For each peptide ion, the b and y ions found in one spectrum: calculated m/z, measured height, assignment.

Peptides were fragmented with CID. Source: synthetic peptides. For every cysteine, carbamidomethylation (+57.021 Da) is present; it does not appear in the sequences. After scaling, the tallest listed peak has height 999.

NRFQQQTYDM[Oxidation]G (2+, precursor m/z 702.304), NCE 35
(223.075,51) y2; (271.151,101) b2; (338.102,278) y3;
(418.220,89) b3; (452.225,38) b7^2; (501.165,240) y4;
(533.757,13) b8^2; (546.278,341) b4; (591.270,228) b9^2;
(602.213,392) y5; (645.283,89) y10^2; (664.788,999) b10^2;
(674.337,455) b5; (730.271,253) y6; (802.395,455) b6;
(858.330,215) y7; (903.443,367) b7; (986.388,89) y8;
(1066.506,658) b8; (1133.457,152) y9; (1181.533,215) b9

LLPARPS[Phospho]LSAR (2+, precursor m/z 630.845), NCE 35
(227.175,20) b2; (246.156,20) y2; (333.188,40) y3;
(433.716,20) y7^2; (446.272,70) y4; (469.234,410) y8^2;
(517.761,999) y9^2; (543.789,10) b10^2; (551.366,180) b5;
(574.303,50) y10^2; (613.271,120) y5; (710.323,70) y6;
(866.424,10) y7; (928.502,20) b8; (937.461,10) y8;
(1034.514,90) y9; (1086.571,10) b10

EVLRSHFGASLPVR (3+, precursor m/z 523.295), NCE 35
(175.119,60) y1; (229.118,30) b2; (242.666,20) y4^2;
(274.187,20) y2; (321.700,20) y6^2; (342.202,10) b3;
(361.701,210) b6^2; (371.240,480) y3; (423.745,270) y8^2;
(435.235,320) b7^2; (463.746,579) b8^2; (484.324,220) y4;
(492.275,40) y9^2; (498.303,50) b4; (499.264,430) b9^2;
(535.791,30) y10^2; (542.780,90) b10^2; (571.356,480) y5;
(585.336,70) b5; (599.322,90) b11^2; (613.841,50) y11^2;
(642.393,310) y6; (647.849,20) b12^2; (670.383,300) y12^2;
(697.383,70) b13^2; (699.415,999) y7; (719.917,30) y13^2;
(722.394,519) b6; (846.483,210) y8

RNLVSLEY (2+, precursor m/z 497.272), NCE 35
(182.081,380) y1; (311.124,130) y2; (342.214,20) b6^2;
(384.235,30) b3; (406.735,260) b7^2; (424.208,50) y3;
(483.304,310) b4; (511.240,160) y4; (570.336,80) b5;
(610.308,20) y5; (683.420,300) b6; (812.462,999) b7

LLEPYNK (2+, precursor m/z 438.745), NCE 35
(147.113,20) y1; (227.175,470) b2; (261.156,20) y2;
(325.661,30) y5^2; (356.218,270) b3; (382.203,739) y6^2;
(424.219,40) y3; (521.272,470) y4; (650.314,999) y5;
(730.377,10) b6; (763.398,200) y6

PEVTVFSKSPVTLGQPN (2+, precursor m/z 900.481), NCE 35
(326.171,114) b3; (358.172,23) y3; (415.194,125) y4;
(427.219,45) b4; (526.287,159) b5; (528.278,125) y5;
(629.325,295) y6; (636.845,23) b12^2; (637.841,23) y12^2;
(673.356,193) b6; (693.387,79) b13^2; (721.898,45) b14^2;
(728.394,34) y7; (760.388,102) b7; (785.927,999) b15^2;
(787.433,261) y15^2; (825.446,409) y8; (834.454,170) b16^2;
(851.954,23) y16^2; (888.483,182) b8; (912.479,159) y9;
(975.515,375) b9; (1040.573,136) y10; (1072.567,23) b10;
(1127.605,272) y11; (1171.636,624) b11; (1272.683,250) b12;
(1274.674,465) y12; (1373.742,45) y13; (1385.767,908) b13;
(1442.789,125) b14; (1474.790,45) y14; (1570.848,999) b15;
(1573.858,57) y15

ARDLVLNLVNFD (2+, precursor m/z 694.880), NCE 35
(228.146,20) b2; (281.113,160) y2; (343.172,20) b3;
(395.156,240) y3; (448.272,50) b8^2; (456.257,50) b4;
(494.225,160) y4; (497.806,100) b9^2; (554.827,120) b10^2;
(555.325,330) b5; (607.309,180) y5; (628.362,999) b11^2;
(659.362,519) y11^2; (668.409,330) b6; (721.352,140) y6;
(782.452,220) b7; (834.436,220) y7; (895.536,360) b8;
(933.504,30) y8; (994.604,919) b9; (1046.588,10) y9;
(1108.647,370) b10; (1161.615,10) y10

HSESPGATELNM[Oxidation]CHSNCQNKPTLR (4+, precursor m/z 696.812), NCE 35
(225.098,119) b2; (288.203,24) y2; (298.127,95) b6^2;
(333.646,24) b7^2; (354.141,71) b3; (364.724,24) y6^2;
(384.170,48) b8^2; (441.173,214) b4; (448.691,48) b9^2;
(452.226,48) y11^3; (486.303,809) y4; (505.233,71) b10^2;
(508.769,48) y8^2; (538.226,24) b5; (554.582,143) y13^3;
(565.790,119) y9^2; (592.596,190) y14^3; (595.247,166) b6;
(609.306,380) y10^2; (614.398,119) y5; (630.291,547) y15^3;
(635.772,119) b12^2; (666.284,357) b7; (673.305,166) y16^3;
(677.836,333) y11^2; (686.268,48) b18^3; (706.987,71) y17^3;
(724.283,24) b19^3; (728.441,166) y6; (749.674,238) y19^3;
(757.851,404) y12^2; (767.332,143) b8; (782.025,523) y20^3;
(784.317,95) b14^2; (799.332,190) b21^3; (811.035,738) y21^3;
(827.833,48) b15^2; (831.369,309) y13^2; (833.014,143) b22^3;
(854.049,262) y22^3; (856.500,357) y7; (883.060,285) y23^3;
(884.854,71) b16^2; (888.390,999) y14^2; (896.374,357) b9;
(944.932,547) y15^2; (964.870,48) b17^2; (1009.458,333) b10;
(1016.531,48) y8; (1028.899,95) b18^2; (1059.978,262) y17^2;
(1085.920,95) b19^2; (1095.496,48) y18^2; (1123.501,95) b11;
(1130.573,24) y9; (1172.533,95) y20^2; (1216.049,24) y21^2

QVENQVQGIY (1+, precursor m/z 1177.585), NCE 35
(471.220,40) b4; (480.245,30) y4; (579.314,20) y5;
(599.278,60) b5; (698.347,140) b6; (707.372,20) y6;
(821.415,30) y7; (826.405,130) b7; (883.427,80) b8;
(950.458,40) y8; (996.511,999) b9

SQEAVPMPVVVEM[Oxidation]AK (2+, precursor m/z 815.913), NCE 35
(345.140,10) b3; (416.178,50) b4; (494.228,10) y4;
(515.246,260) b5; (593.296,20) y5; (692.365,10) y6;
(708.367,10) y13^2; (743.339,30) b7; (772.397,20) y14^2;
(888.486,40) y8; (939.460,10) b9; (1038.529,20) b10;
(1116.579,999) y10; (1215.648,30) y11

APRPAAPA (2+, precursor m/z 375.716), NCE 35
(169.097,70) b2; (247.148,20) b5^2; (258.145,350) y3;
(282.666,40) b6^2; (325.198,90) b3; (331.193,999) b7^2;
(340.198,60) y7^2; (426.235,70) y5; (493.288,569) b5;
(564.325,20) b6; (582.336,20) y6; (661.378,250) b7

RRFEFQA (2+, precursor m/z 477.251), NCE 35
(218.114,26) y2; (295.164,512) b4^2; (313.210,51) b2;
(365.182,51) y3; (368.698,205) b5^2; (399.201,51) y6^2;
(432.727,999) b6^2; (460.278,461) b3; (589.320,77) b4;
(641.293,26) y5; (736.389,77) b5; (797.394,26) y6

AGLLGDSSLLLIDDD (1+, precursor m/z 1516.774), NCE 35
(527.282,40) b6; (590.267,20) y5; (614.314,40) b7;
(701.346,50) b8; (703.351,30) y6; (814.430,190) b9;
(816.435,20) y7; (927.515,619) b10; (990.499,60) y9;
(1040.599,999) b11; (1105.526,10) y10; (1153.683,809) b12;
(1162.547,80) y11; (1268.710,200) b13; (1275.631,30) y12;
(1383.737,350) b14; (1388.716,20) y13